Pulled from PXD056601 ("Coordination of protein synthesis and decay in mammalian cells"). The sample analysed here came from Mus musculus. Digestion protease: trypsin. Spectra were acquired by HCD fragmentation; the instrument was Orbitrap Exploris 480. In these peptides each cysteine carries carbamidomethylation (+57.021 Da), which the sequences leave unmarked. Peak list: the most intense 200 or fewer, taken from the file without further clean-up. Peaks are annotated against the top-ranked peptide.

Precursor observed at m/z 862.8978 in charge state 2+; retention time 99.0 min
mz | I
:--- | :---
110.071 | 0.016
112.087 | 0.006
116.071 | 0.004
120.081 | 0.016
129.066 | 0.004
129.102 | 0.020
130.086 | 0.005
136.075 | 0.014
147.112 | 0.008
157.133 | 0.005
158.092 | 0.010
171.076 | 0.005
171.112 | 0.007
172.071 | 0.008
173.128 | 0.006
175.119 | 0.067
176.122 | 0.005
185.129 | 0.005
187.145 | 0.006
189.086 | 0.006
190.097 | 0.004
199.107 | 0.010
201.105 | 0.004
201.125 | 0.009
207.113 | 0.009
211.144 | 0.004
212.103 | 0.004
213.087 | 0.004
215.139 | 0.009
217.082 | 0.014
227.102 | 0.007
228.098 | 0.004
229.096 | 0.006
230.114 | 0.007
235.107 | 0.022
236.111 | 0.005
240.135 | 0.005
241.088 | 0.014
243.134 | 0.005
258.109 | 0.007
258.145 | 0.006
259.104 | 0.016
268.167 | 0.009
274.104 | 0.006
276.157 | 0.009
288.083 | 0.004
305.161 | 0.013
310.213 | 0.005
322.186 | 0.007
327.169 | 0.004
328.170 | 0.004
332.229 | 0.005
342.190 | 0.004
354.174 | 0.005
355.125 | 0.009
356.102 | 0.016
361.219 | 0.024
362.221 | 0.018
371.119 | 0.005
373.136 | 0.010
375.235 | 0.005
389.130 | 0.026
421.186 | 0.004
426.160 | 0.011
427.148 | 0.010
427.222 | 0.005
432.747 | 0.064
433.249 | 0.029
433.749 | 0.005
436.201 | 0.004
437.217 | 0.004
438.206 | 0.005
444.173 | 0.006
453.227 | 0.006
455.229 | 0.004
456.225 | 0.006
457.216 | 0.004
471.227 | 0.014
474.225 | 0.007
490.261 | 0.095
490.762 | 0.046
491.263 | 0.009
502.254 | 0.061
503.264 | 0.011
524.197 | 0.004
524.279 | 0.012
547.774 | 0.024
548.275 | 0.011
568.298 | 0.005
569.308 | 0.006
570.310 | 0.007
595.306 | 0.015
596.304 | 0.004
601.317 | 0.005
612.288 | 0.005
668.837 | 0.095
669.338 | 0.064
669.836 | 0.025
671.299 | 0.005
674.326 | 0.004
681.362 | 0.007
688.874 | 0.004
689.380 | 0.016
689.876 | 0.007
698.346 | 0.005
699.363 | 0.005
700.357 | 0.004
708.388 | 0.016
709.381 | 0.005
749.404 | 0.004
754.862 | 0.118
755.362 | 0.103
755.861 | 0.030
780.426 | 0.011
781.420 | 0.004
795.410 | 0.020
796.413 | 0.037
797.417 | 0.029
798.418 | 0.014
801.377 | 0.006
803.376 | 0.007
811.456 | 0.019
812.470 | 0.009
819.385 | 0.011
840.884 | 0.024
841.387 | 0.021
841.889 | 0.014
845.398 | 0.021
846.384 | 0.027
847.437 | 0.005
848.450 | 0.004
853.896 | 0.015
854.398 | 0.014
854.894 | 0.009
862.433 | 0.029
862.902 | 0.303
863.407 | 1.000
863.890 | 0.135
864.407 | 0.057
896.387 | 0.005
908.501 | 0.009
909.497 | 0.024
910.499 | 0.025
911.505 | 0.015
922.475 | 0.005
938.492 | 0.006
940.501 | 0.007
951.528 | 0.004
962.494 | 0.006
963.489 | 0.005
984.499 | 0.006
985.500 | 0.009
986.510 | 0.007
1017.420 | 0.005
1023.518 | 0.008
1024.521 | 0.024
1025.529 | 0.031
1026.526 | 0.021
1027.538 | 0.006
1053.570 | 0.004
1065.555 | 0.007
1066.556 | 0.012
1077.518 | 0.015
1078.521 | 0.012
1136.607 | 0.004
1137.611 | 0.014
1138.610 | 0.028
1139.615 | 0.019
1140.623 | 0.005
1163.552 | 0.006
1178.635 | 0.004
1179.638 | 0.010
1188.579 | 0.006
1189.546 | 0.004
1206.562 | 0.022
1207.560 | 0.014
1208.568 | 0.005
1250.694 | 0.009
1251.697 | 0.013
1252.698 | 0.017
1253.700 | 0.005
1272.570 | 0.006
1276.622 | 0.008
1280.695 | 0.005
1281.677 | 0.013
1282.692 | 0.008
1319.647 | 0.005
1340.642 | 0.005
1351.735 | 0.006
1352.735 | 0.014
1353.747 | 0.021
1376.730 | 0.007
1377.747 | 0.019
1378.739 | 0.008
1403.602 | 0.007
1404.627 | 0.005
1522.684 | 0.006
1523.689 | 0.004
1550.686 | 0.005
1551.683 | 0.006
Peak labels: {"175.119": "y1", "322.186": "y2", "453.227": "y3", "595.306": "y5", "708.388": "y6", "432.747": "y7++", "490.261": "y8++", "547.774": "y9++", "668.837": "y11++", "754.862": "y13++", "217.082": "b2", "274.104": "b3", "389.130": "b4", "1017.420": "b9", "1272.570": "b12", "1403.602": "b13", "1550.686": "b14", "158.092": "y1-NH3", "305.161": "y2-NH3", "436.201": "y3-NH3", "962.494": "y8-NH3", "1077.518": "y9-NH3", "1206.562": "y10-NH3", "1319.647": "y11-NH3", "803.376": "y14-H2O++", "371.119": "b4-H2O", "189.086": "a2", "1522.684": "a14", "853.896": "precursor-H2O++", "862.902": "precursor++", "157.133": "internal LA-CO", "185.129": "internal LA", "215.139": "internal IE-CO", "243.134": "internal IE", "288.083": "internal DGD", "112.087": "R-NH3 immonium", "120.081": "F immonium", "176.122": "y1 isotope", "433.249": "y7++ isotope", "433.749": "y7++ 2nd isotope", "490.762": "y8++ isotope", "491.263": "y8++ 2nd isotope", "548.275": "y9++ isotope", "596.304": "y5 isotope", "669.338": "y11++ isotope", "669.836": "y11++ 2nd isotope", "755.362": "y13++ isotope", "755.861": "y13++ 2nd isotope", "854.398": "precursor-H2O++ isotope", "854.894": "precursor-H2O++ 2nd isotope", "963.489": "y8-NH3 isotope", "1078.521": "y9-NH3 isotope", "1207.560": "y10-NH3 isotope", "1208.568": "y10-NH3 2nd isotope", "1523.689": "a14 isotope", "1551.683": "b14 isotope"}
Best candidate: TDGDIEDDRLAAMFR (0.99)
PTMs: none; Mass error: -1.4 ppm; Intensity explained: 35%; Cleavages seen: 11 of 14; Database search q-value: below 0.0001; From protein: Acetyl-CoA carboxylase 1 (Acaca, Q5SWU9); Location: 1294-1308; Species: Mus musculus; Precursor neutral mass: 1723.781 Da
Probable second peptide in the scan: GNSLTLIDLPGHESLR, 2+, precursor 861.46. Ions: b2 172.071, b3 259.104, y3 375.235, y7 795.410, y8 908.501, y9 1023.518, y10 1136.607